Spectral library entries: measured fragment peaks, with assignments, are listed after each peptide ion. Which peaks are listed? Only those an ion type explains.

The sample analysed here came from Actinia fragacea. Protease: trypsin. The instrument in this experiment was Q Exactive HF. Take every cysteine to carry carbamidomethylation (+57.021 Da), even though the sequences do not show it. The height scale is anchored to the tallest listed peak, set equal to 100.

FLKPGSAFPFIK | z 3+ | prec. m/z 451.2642
120.081 : 100 imm. F
129.102 : 25 y1-H2O
130.086 : 6 y1-NH3
147.112 : 11 y1
155.081 : 2 int. PG
217.133 : 7 int. FP-CO
233.164 : 9 a2
242.113 : 2 int. PGS
242.186 : 3 y2-H2O
245.128 : 14 int. FP
252.662 : 4 y4++
260.196 : 9 y2
261.159 : 3 b2
313.149 : 4 int. PGSA
358.211 : 2 int. PFI
407.264 : 5 y3
460.218 : 3 int. PGSAF
482.266 : 3 y9++
504.316 : 21 y4
546.314 : 2 y10++
630.357 : 2 b6
651.383 : 4 y5
683.387 : 2 b7-H2O
701.397 : 6 b7
848.466 : 1 b8
866.472 : 2 y8
963.526 : 8 y9
Estimated confidence: 0.99

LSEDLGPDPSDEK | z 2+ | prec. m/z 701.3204
102.055 : 8 imm. E
129.102 : 22 y1-H2O
130.086 : 5 y1-NH3
147.112 : 15 y1
155.081 : 4 int. GP
173.128 : 18 a2
183.112 : 9 b2-H2O
201.123 : 28 b2
217.081 : 7 int. SE
227.066 : 4 int. ED-H2O
229.117 : 5 int. DL
245.076 : 8 int. ED
258.144 : 10 y2-H2O
270.107 : 4 int. GPD
276.154 : 9 y2
300.117 : 6 int. DPS
312.154 : 11 b3-H2O
332.108 : 30 int. SED
391.181 : 4 y3
417.197 : 5 a4
427.180 : 7 b4-H2O
429.160 : 7 int. PSDE
445.192 : 31 b4
478.211 : 4 y4
512.197 : 5 int. PDPSD
530.281 : 12 a5
540.263 : 4 b5-H2O
557.254 : 7 y5-H2O
558.272 : 5 b5
575.265 : 100 y5
690.290 : 4 y6
787.343 : 42 y7
826.349 : 5 y8-H2O
844.366 : 91 y8
957.447 : 22 y9
1072.474 : 21 y10
1201.514 : 8 y11
1288.548 : 14 y12
Estimated confidence: 0.99

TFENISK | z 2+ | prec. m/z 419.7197
102.055 : 9 imm. E
120.081 : 36 imm. F
129.102 : 44 y1-H2O
130.086 : 18 y1-NH3
147.112 : 34 y1
216.134 : 5 y2-H2O
221.128 : 100 a2
234.144 : 26 y2
249.123 : 10 b2
347.227 : 8 y3
357.174 : 6 int. ENI
391.160 : 9 int. FEN
461.271 : 10 y4
572.302 : 14 y5-H2O
590.312 : 44 y5
737.380 : 14 y6
Estimated confidence: 0.99